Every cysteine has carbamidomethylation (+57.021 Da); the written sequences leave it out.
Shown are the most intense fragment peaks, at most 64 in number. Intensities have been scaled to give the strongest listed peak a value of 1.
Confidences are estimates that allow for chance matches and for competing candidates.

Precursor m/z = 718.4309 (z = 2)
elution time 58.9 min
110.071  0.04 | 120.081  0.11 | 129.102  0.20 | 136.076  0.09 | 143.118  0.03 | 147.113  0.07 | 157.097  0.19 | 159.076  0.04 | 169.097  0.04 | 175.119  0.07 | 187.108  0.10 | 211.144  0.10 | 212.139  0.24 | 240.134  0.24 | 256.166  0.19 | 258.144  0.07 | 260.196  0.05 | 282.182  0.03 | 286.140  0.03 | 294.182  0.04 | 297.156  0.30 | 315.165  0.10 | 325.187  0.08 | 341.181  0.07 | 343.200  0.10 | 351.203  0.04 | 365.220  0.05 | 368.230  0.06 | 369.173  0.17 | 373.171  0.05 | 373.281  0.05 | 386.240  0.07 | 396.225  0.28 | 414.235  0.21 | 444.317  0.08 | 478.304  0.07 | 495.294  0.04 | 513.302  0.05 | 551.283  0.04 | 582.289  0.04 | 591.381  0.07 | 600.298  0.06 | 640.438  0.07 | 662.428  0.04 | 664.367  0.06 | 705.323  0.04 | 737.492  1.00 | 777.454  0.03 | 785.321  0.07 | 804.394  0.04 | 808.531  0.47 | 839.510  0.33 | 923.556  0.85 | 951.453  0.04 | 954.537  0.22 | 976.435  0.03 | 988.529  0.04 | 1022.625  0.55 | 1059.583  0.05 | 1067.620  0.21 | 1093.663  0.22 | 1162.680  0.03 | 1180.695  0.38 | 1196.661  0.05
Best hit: GVVSAVDAPPVALLK
How sure: 99%
Chemical formula: C66H114N16O19
Theoretical neutral mass: 1434.8446 Da
Intensity explained: 67%
Measured neutral mass: 1434.847 Da
Order taken from the database: G1-V2, P10-V11
Interpreted peaks:
ion	m/z
a2	129.10
y1	147.11
b2	157.10
internal-SA	159.08
internal-AP	169.10
internal-VS	187.11
internal-VSA-H2O	240.13
b3	256.17
internal-VSA	258.14
y2	260.20
internal-AVD	286.14
internal-PPV	294.18
b4-H2O	325.19
b4	343.20
internal-APPV	365.22
internal-SAVD	373.17
y3	373.28
a5	386.24
b5-H2O	396.23
b5	414.24
y4	444.32
internal-PPVAL	478.30
b6-H2O	495.29
b6	513.30
y6	640.44
y7	737.49
y8	808.53
y9	923.56
y10	1022.63
y11	1093.66
y12-H2O	1162.68
y12	1180.70

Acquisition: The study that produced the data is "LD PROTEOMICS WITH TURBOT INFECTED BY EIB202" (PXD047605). The sample was prepared from Scophthalmus maximus. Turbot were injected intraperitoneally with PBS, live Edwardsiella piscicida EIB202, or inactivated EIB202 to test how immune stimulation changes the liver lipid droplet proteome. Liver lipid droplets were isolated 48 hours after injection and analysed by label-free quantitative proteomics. The sample: material: liver lipid droplets; time: 48 hours post-injection; treatment: PBS injection (control). enzyme=trypsin. MS2 spectra: HCD, acquired on Q Exactive HF.